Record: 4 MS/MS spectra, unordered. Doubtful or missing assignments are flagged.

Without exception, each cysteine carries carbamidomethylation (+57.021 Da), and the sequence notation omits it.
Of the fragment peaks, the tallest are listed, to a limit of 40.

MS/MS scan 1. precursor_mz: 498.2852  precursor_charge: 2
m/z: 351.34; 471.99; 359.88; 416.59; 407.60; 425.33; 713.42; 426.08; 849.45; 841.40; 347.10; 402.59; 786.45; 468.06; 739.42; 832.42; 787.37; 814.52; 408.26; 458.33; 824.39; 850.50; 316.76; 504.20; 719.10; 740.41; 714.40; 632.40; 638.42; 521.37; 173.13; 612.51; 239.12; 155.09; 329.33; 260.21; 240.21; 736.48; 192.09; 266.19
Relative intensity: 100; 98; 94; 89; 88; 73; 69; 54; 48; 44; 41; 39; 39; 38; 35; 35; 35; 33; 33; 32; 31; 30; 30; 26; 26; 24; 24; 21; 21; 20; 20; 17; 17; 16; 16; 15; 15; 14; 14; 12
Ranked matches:
1. [+26.0157]-KQTHQSLK: 90%
Bonds covered: 7 of 7; Order taken from the database: none
Explained peaks: [(260.21, "y2+"), (347.10, "y3+"), (612.51, "y5+"), (713.42, "y6+"), (841.40, "y7+"), (155.09, "b1+"), (521.37, "b4+"), (736.48, "b6+"), (849.45, "b7+"), (329.33, "y3-H2O+"), (266.19, "b2-NH3+"), (504.20, "b4-NH3+"), (632.40, "b5-NH3+"), (714.40, "y6+ 13C"), (850.50, "b7+ 13C")]

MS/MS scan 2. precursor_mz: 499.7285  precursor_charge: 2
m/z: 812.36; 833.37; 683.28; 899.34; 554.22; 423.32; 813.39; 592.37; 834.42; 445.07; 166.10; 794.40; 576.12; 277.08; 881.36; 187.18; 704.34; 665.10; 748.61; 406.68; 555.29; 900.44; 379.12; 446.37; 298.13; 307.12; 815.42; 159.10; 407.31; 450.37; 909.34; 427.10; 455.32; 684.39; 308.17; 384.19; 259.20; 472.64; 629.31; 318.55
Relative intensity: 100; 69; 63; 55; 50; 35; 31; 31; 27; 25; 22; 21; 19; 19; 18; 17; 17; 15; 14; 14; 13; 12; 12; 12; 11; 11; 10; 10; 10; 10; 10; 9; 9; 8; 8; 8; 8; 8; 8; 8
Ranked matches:
1. VSEEMKEF: 99%
Elemental formula: C43H67N9O16S; Bonds covered: 7 of 7; Termini: one end was not made by the enzyme; Order taken from the database: none
Explained peaks: [(166.10, "y1+"), (423.32, "y3+"), (554.22, "y4+"), (683.28, "y5+"), (812.36, "y6+"), (406.68, "y6++"), (899.34, "y7+"), (450.37, "y7++"), (187.18, "b2+"), (445.07, "b4+"), (576.12, "b5+"), (704.34, "b6+"), (833.37, "b7+"), (277.08, "y2-H2O+"), (881.36, "y7-H2O+"), (298.13, "b3-H2O+"), (427.10, "b4-H2O+"), (815.42, "b7-H2O+"), (159.10, "a2+"), (555.29, "y4+ 13C"), (684.39, "y5+ 13C"), (813.39, "y6+ 13C"), (834.42, "b7+ 13C"), (900.44, "y7+ 13C")]

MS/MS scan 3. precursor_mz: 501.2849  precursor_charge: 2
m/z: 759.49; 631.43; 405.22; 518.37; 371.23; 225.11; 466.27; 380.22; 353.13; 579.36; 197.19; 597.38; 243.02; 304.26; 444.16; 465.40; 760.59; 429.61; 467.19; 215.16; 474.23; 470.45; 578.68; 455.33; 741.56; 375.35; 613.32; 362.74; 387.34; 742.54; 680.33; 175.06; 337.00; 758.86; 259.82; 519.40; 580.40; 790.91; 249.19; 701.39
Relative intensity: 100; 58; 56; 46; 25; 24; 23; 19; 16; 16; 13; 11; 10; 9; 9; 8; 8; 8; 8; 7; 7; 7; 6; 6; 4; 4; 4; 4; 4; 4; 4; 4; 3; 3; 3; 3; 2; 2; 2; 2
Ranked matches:
1. [+42.0106]-TVQLLTER: 55%
Explained peaks: [(175.06, "y1+"), (304.26, "y2+"), (405.22, "y3+"), (518.37, "y4+"), (259.82, "y4++"), (631.43, "y5+"), (759.49, "y6+"), (380.22, "y6++"), (371.23, "b3+"), (597.38, "b5+"), (613.32, "y5-H2O+"), (741.56, "y6-H2O+"), (225.11, "b2-H2O+"), (353.13, "b3-H2O+"), (466.27, "b4-H2O+"), (579.36, "b5-H2O+"), (215.16, "a2+"), (519.40, "y4+ 13C"), (760.59, "y6+ 13C")]

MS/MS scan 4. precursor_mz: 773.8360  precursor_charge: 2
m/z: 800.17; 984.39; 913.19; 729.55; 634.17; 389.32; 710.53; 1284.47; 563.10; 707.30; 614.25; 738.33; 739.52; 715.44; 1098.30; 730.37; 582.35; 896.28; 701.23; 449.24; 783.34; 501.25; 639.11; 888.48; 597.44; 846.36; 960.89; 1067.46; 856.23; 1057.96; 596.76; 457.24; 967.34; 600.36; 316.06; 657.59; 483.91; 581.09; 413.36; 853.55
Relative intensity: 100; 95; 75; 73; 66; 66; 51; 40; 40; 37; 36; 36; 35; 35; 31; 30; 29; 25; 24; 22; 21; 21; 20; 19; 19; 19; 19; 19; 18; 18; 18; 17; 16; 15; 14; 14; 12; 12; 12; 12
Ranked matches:
1. VQDENDVLANWED: 99%
Elemental formula: C65H95N17O27; Bonds covered: 6 of 12; Termini: one end was not made by the enzyme; Order taken from the database: V1-D6, E12-D13
Explained peaks: [(449.24, "y3+"), (563.10, "y4+"), (634.17, "y5+"), (846.36, "y7+"), (701.23, "b6+"), (800.17, "b7+"), (913.19, "b8+"), (984.39, "b9+"), (1098.30, "b10+"), (1284.47, "b11+"), (783.34, "b7-NH3+"), (896.28, "b8-NH3+"), (967.34, "b9-NH3+")]

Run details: The sample is from Bacillus subtilis subsp. subtilis str. 168. The sample was digested using trypsin. Tandem mass spectra were obtained on Q Exactive Plus. Fragments were measured at unit resolution, so match them within 0.5 m/z.